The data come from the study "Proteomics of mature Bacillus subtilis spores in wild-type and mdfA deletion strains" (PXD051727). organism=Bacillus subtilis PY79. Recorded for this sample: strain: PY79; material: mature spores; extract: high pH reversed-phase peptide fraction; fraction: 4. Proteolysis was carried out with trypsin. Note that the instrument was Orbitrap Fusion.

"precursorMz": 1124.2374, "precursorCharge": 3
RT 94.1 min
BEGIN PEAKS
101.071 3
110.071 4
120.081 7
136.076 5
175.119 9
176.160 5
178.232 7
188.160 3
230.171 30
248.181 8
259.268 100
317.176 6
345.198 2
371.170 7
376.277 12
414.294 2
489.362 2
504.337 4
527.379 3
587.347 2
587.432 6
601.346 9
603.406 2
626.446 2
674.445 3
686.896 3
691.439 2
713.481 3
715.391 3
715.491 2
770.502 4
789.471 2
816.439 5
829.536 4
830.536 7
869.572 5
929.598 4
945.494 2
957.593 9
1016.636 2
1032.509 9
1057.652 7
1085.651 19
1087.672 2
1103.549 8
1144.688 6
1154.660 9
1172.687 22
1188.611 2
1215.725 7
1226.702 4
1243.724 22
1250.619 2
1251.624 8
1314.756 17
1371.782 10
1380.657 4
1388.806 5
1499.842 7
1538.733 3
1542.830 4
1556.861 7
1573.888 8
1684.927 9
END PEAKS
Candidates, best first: {"[TMT6plex]-LALVSGVFAESGQNASSTDEM[Oxidation]LEDAVQK[TMT6plex]": "90%", "[TMT6plex]-K[TMT6plex]QNQQSAAGQGQFGTEFASETDAQQVR isolated at M+1": "5%"}
More than one peptide fits the precursor and some of the fragments.
Theoretical neutral mass: 3369.7016 Da | From protein: Pyruvate kinase (pyk, P80885) | Protein positions: 411-438 | Taxon: Bacillus subtilis | Measured neutral mass: 3369.690 Da
Ions assigned, taking the likeliest candidate: whole tag (230.171), y1 (376.277), immonium F (120.081), b7 (869.572), y2 (504.337), b6 (770.502), b3 (527.379), immonium Q (101.071), b5 (713.481), y4 (674.445), b9 (1087.672), b4 (626.446), y5 (789.471), y3 (603.406), b8 (1016.636), b2 (414.294)
Apparently also in the isolation window: [TMT6plex]-K[TMT6plex]QNQQSAAGQGQFGTEFASETNAQQVR, charge 3, m/z 1123.56; its peaks: y1 (175.119), y5 (601.346), y6 (715.391), b2 (715.491), y7 (816.439), b3 (829.536), b4 (957.593), y9 (1032.509), b5 (1085.651), y10 (1103.549), b6 (1172.687), b7 (1243.724), y11 (1250.619), b8 (1314.756), b9 (1371.782), b10 (1499.842), b11 (1556.861), b12 (1684.927)